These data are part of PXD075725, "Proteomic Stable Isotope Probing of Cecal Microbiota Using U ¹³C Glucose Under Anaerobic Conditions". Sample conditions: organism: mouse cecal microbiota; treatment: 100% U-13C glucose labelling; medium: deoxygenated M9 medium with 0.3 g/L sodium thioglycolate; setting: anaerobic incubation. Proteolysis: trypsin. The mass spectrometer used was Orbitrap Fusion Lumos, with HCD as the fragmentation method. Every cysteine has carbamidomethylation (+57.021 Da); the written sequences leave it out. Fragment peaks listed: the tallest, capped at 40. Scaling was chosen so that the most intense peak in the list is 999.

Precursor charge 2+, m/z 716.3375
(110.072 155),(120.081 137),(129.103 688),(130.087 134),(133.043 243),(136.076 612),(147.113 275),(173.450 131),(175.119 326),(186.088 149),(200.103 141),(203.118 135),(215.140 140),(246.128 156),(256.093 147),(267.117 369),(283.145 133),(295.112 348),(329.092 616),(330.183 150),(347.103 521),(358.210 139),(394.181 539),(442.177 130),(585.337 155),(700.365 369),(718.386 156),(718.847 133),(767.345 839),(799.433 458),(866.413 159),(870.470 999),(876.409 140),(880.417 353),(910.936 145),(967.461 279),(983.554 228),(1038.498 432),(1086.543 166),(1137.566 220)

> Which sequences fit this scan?
M[+15.9949]FVATVPNHEDR
Reliability: secure

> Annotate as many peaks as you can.
175.119: y_1 | 767.345: y_6 | 866.413: y_7 | 967.461: y_8 | 1038.498: y_9 | 1137.566: y_10 | 295.112: b_2 | 394.181: b_3 | 330.183: b_3-CH4SO | 267.117: a_2 | 110.072: H immonium | 120.081: F immonium